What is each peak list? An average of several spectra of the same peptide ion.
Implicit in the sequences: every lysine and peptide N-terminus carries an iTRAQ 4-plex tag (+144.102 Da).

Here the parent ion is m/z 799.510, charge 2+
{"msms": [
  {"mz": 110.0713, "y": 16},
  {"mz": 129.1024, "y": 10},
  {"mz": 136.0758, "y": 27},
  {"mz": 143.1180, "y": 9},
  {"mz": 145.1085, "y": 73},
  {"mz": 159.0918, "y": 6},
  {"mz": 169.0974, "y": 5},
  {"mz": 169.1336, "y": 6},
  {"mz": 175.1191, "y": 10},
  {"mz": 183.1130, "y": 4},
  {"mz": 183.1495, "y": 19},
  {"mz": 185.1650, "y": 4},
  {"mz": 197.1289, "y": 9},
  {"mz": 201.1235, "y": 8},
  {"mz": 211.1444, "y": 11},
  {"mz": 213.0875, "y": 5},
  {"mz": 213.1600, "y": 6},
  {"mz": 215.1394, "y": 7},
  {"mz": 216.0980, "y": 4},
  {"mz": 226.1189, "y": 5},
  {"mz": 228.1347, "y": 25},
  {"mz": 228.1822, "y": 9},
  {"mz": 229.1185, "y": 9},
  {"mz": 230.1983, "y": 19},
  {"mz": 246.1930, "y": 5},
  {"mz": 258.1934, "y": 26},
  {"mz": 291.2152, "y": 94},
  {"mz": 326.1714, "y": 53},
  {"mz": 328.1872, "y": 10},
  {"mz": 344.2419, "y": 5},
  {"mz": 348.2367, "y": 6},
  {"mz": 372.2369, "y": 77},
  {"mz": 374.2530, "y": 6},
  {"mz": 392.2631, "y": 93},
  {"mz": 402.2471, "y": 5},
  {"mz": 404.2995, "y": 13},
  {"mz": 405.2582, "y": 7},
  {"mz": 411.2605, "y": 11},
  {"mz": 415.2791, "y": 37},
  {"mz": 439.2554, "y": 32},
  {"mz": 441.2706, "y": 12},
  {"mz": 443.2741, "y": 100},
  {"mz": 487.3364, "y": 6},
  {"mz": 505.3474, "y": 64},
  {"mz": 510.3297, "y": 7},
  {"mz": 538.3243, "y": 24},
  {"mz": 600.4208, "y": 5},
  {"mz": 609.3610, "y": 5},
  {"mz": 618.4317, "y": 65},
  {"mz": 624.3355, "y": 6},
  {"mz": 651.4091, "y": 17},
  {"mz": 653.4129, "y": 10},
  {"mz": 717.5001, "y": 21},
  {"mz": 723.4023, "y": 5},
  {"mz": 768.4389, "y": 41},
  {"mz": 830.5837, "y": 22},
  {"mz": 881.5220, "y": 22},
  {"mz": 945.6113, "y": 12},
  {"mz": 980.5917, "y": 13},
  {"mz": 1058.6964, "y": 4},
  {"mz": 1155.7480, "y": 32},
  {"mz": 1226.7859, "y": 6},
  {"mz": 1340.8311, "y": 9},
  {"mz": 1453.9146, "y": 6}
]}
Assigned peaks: 291.2152 = y(1) | 392.2631 = y(2) | 505.3474 = y(3) | 618.4317 = y(4) | 717.5001 = y(5) | 830.5837 = y(6) | 945.6113 = y(7) | 1058.6964 = y(8) | 1155.7480 = y(9) | 1226.7859 = y(10) | 1340.8311 = y(11) | 258.1934 = b(1) | 372.2369 = b(2) | 443.2741 = b(3) | 653.4129 = b(5) | 768.4389 = b(6) | 881.5220 = b(7) | 980.5917 = b(8) | 374.2530 = y(2)-H2O | 487.3364 = y(3)-H2O | 600.4208 = y(4)-H2O | 230.1983 = a(1) | 344.2419 = a(2) | 415.2791 = a(3) | 169.0974 = internal AP | 183.1495 = internal PI-CO | 185.1650 = internal LV-CO | 197.1289 = internal LT-H2O | 201.1235 = internal ID-CO | 211.1444 = internal PI | 213.1600 = internal LV | 215.1394 = internal LT | 229.1185 = internal ID | 326.1714 = internal PID | 328.1872 = internal DLV | 439.2554 = internal PIDL | 441.2706 = internal IDLV | 538.3243 = internal PIDLV | 651.4091 = internal PIDLVL | 145.1085 = whole tag
Top hit: INAPIDLVLLTK
Chance of being right: 99%
Other candidates: -
Chemical formula: C69[13C]6H132N16[15N]2O19
Matched intensity: 84%
Bonds covered: 11 of 11
Residues the ladder does not order: none

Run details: Taxon: Plasmodium falciparum. MS/MS fragmentation: HCD.